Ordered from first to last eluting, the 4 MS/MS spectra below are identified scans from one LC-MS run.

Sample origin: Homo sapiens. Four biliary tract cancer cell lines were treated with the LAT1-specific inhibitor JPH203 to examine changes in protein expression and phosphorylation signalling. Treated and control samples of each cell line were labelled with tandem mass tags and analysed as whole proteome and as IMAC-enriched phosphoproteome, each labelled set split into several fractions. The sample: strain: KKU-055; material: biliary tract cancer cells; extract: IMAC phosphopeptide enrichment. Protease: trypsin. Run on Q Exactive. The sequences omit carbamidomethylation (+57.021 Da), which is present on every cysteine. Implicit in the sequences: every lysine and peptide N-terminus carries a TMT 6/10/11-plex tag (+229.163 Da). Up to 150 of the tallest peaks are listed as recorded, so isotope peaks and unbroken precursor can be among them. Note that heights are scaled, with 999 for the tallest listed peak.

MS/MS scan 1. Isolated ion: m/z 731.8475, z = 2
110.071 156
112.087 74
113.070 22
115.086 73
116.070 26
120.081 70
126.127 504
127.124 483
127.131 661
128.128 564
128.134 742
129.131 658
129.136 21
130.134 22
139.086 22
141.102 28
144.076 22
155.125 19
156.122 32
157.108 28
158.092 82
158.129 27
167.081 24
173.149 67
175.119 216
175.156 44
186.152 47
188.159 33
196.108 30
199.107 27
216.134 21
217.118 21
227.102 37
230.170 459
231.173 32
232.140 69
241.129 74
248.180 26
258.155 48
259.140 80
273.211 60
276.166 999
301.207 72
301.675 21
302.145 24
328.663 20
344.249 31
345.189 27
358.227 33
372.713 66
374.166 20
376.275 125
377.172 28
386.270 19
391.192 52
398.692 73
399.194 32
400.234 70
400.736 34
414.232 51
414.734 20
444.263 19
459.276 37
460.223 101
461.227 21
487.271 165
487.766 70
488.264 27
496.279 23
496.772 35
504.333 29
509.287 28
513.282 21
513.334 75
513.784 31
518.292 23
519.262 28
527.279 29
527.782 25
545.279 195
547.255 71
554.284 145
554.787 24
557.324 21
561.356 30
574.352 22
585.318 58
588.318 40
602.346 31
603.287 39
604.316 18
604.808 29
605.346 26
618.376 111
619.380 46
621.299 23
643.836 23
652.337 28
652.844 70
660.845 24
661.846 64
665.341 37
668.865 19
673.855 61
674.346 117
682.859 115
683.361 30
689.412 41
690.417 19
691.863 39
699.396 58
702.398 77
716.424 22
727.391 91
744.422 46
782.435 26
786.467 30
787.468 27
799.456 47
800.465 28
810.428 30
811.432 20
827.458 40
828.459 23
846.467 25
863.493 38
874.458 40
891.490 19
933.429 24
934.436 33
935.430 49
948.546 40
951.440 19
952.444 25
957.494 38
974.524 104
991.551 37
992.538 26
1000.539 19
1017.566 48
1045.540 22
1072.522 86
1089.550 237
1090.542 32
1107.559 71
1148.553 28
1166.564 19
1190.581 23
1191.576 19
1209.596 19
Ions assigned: [(112.09, "immonium R-17"), (120.08, "immonium F"), (126.13, "reporter ion"), (127.12, "reporter ion"), (127.13, "reporter ion"), (128.13, "reporter ion"), (128.13, "reporter ion"), (129.13, "reporter ion"), (129.14, "reporter ion"), (130.13, "reporter ion"), (157.11, "y_1-18"), (158.09, "y_1-17"), (175.12, "y_1"), (230.17, "tag ion"), (231.17, "tag ion iso1"), (258.16, "y_2-18"), (259.14, "y_2-17"), (273.21, "a_1"), (276.17, "y_2"), (301.21, "b_1"), (358.23, "b_2"), (372.71, "b_5^2"), (374.17, "y_3-17"), (391.19, "y_3"), (459.28, "a_3"), (487.27, "b_3"), (487.77, "b_7-98^2"), (488.26, "b_7-98^2 iso1"), (545.28, "b_8-98^2"), (588.32, "b_4"), (621.30, "y_5-98"), (682.86, "precursor-98^2"), (683.36, "precursor-98^2 iso1"), (716.42, "a_5"), (727.39, "b_5-17"), (744.42, "b_5"), (863.49, "a_6"), (874.46, "b_6-17"), (891.49, "b_6"), (974.52, "b_7-98"), (1089.55, "b_8-98")]
Candidate: AGETRFT(ph)DTR 99%
Elemental formula: C55[13C]4H97N17[15N]O23P | Precursor error: -0.8 ppm | Intensity explained: 63% | Organism: Homo sapiens

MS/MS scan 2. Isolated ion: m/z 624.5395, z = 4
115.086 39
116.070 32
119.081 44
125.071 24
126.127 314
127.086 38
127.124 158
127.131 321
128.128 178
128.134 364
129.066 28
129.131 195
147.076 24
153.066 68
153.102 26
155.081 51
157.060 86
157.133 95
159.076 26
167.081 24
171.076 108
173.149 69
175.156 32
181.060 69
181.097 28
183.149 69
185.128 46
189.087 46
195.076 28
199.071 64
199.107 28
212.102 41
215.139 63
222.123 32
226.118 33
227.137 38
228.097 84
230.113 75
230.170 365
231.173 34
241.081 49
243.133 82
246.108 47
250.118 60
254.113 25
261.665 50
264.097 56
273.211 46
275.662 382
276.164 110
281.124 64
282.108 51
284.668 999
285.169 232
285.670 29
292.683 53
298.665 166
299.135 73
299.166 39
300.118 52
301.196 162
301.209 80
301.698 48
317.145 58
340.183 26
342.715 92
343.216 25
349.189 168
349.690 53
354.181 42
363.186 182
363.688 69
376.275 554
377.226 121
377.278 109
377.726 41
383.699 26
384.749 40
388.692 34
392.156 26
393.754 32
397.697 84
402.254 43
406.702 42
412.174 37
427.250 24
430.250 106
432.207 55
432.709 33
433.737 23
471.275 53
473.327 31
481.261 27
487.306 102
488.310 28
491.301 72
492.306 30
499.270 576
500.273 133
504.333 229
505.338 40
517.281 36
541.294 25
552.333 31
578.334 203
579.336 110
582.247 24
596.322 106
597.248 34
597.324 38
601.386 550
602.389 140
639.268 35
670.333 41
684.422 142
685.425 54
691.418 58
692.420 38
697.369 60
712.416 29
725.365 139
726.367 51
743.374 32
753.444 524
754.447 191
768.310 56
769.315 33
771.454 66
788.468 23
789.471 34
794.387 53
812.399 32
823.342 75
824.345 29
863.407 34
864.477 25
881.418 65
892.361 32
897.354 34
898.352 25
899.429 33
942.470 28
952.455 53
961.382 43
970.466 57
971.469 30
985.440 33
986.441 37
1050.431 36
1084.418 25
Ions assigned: [(126.13, "reporter ion"), (127.12, "reporter ion"), (127.13, "reporter ion"), (128.13, "reporter ion"), (128.13, "reporter ion"), (129.13, "reporter ion"), (228.10, "internal SSA-18"), (230.17, "tag ion"), (231.17, "tag ion iso1"), (246.11, "internal SSA"), (273.21, "a_1"), (292.68, "y_3-17^2"), (299.14, "internal STQ-18"), (301.20, "y_3^2"), (301.21, "b_1"), (301.70, "y_3^2 iso1"), (317.15, "internal STQ"), (342.72, "y_4-98^2"), (343.22, "y_4-98^2 iso1"), (376.28, "y_1"), (377.28, "y_1 iso1"), (402.25, "a_2"), (430.25, "b_2"), (487.31, "y_2-17"), (488.31, "y_2-17 iso1"), (499.27, "b_3-98"), (500.27, "b_3-98 iso1"), (504.33, "y_2"), (505.34, "y_2 iso1"), (596.32, "b_4-98"), (597.25, "b_3"), (597.32, "b_4-98 iso1"), (601.39, "y_3"), (602.39, "y_3 iso1"), (684.42, "y_4-98"), (685.43, "y_4-98 iso1"), (725.37, "b_5-98"), (726.37, "b_5-98 iso1"), (771.45, "y_5-98"), (812.40, "b_6-98"), (823.34, "b_5"), (824.35, "b_5 iso1"), (892.36, "b_6-18"), (899.43, "b_7-98"), (970.47, "b_8-98"), (971.47, "b_8-98 iso1"), (1050.43, "b_8-18")]
Candidate: AES(ph)PESSAIESTQST(ph)PQK 90%
Elemental formula: C92[13C]8H167N23[15N]2O44P2 | Precursor error: +0.2 ppm | Intensity explained: 46% | Organism: Homo sapiens

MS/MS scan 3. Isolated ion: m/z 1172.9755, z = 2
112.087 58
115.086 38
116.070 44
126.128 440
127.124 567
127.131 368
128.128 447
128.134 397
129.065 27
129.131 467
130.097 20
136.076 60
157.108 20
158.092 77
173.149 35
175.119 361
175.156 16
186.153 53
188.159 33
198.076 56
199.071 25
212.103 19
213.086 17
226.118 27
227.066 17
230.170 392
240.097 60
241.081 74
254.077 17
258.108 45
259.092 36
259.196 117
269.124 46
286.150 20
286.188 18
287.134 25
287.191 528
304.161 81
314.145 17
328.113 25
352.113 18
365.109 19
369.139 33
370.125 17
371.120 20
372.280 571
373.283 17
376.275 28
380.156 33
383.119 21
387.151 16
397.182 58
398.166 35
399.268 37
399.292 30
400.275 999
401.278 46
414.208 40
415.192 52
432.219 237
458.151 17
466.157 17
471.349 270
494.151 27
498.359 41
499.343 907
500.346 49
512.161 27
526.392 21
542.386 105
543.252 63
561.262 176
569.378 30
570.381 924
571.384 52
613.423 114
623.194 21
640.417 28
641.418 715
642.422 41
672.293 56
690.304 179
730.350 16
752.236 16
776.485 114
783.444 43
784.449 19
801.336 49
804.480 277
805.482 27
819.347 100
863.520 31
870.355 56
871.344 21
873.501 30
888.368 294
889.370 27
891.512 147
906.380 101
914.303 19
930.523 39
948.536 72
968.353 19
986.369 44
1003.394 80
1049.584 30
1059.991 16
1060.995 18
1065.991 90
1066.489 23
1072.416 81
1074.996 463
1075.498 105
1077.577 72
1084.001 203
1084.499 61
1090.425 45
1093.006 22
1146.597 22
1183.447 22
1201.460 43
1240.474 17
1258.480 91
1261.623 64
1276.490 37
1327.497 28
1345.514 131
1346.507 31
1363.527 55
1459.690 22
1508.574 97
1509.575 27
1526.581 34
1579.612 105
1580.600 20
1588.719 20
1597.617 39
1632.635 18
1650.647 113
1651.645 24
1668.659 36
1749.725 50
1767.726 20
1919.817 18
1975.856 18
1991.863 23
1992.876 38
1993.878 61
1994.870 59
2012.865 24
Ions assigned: [(112.09, "immonium R-17"), (126.13, "reporter ion"), (127.12, "reporter ion"), (127.13, "reporter ion"), (128.13, "reporter ion"), (128.13, "reporter ion"), (129.13, "reporter ion"), (136.08, "immonium Y"), (157.11, "y_1-18"), (158.09, "y_1-17"), (175.12, "y_1"), (230.17, "tag ion"), (240.10, "internal EQ-18"), (241.08, "internal EE-18"), (258.11, "internal EQ"), (259.09, "internal EE"), (259.20, "a_1"), (286.15, "y_2-18"), (287.13, "y_2-17"), (287.19, "b_1"), (304.16, "y_2"), (369.14, "internal EEQ-18"), (372.28, "a_2"), (373.28, "a_2 iso1"), (387.15, "internal EEQ"), (400.28, "b_2"), (401.28, "b_2 iso1"), (414.21, "y_3-18"), (415.19, "y_3-17"), (432.22, "y_3"), (471.35, "a_3"), (499.34, "b_3"), (500.35, "b_3 iso1"), (542.39, "a_4"), (543.25, "y_4-18"), (561.26, "y_4"), (570.38, "b_4"), (571.38, "b_4 iso1"), (613.42, "a_5"), (641.42, "b_5"), (642.42, "b_5 iso1"), (672.29, "y_5-18"), (690.30, "y_5"), (776.49, "a_6"), (801.34, "y_6-18"), (804.48, "b_6"), (805.48, "b_6 iso1"), (819.35, "y_6"), (863.52, "a_7"), (873.50, "b_7-18"), (888.37, "y_7-98"), (889.37, "y_7-98 iso1"), (891.51, "b_7"), (930.52, "b_8-18"), (948.54, "b_8"), (1003.39, "y_8-98"), (1049.58, "a_9"), (1077.58, "b_9"), (1146.60, "b_10-98"), (1261.62, "b_11-98")]
Candidate: GLVAAYSGES(ph)DS(ph)EEEQER 95%
Elemental formula: C87[13C]4H144N23[15N]O44P2 | Precursor error: +0.7 ppm | Intensity explained: 75% | Organism: Homo sapiens

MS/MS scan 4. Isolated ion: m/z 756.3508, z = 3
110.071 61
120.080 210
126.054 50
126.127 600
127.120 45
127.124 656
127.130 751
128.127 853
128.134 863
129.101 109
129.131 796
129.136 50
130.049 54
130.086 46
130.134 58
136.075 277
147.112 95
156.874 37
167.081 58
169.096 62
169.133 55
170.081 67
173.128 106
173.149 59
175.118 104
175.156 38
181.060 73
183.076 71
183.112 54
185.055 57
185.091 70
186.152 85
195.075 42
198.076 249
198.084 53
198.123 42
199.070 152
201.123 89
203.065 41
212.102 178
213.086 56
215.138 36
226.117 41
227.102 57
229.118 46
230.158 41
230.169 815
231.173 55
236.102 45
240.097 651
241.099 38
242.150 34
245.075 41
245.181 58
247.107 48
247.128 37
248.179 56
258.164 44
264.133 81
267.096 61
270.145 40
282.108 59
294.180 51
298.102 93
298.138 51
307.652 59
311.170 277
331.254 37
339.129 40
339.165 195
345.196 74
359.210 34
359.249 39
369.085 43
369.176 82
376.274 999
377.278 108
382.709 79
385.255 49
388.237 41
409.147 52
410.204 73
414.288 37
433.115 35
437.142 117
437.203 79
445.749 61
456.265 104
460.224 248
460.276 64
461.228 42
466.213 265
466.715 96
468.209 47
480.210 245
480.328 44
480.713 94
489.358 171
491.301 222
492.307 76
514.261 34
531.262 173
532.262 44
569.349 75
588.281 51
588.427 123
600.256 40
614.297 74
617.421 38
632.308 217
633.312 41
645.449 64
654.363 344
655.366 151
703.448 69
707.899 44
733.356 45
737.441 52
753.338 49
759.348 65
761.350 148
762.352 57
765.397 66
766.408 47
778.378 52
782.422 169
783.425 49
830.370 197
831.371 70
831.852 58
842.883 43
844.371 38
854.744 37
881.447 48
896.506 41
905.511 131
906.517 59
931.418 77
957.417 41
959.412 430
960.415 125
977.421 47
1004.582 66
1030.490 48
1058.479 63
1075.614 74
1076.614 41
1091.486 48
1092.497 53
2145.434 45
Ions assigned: [(126.13, "reporter ion"), (127.12, "reporter ion"), (127.12, "reporter ion"), (127.13, "reporter ion"), (128.13, "reporter ion"), (128.13, "reporter ion"), (129.13, "reporter ion"), (129.14, "reporter ion"), (130.13, "reporter ion"), (136.08, "immonium Y"), (230.17, "tag ion"), (231.17, "tag ion iso1"), (345.20, "b_1"), (359.25, "y_1-17"), (376.27, "y_1"), (377.28, "y_1 iso1"), (382.71, "y_4-18^2"), (460.22, "b_2"), (461.23, "b_2 iso1"), (491.30, "y_2"), (492.31, "y_2 iso1"), (531.26, "b_3"), (532.26, "b_3 iso1"), (614.30, "b_4-18"), (632.31, "b_4"), (633.31, "b_4 iso1"), (654.36, "y_3"), (655.37, "y_3 iso1"), (733.36, "a_5"), (761.35, "b_5"), (762.35, "b_5 iso1"), (765.40, "y_4-17"), (782.42, "y_4"), (783.43, "y_4 iso1"), (830.37, "b_6-98"), (831.37, "b_6-98 iso1"), (959.41, "b_7-98"), (960.42, "b_7-98 iso1"), (1058.48, "b_8-98")]
Candidate: DDATES(ph)EVESLQYDK 95%
Elemental formula: C87[13C]8H150N19[15N]2O40P | Precursor error: +0.4 ppm | Intensity explained: 55% | Organism: Homo sapiens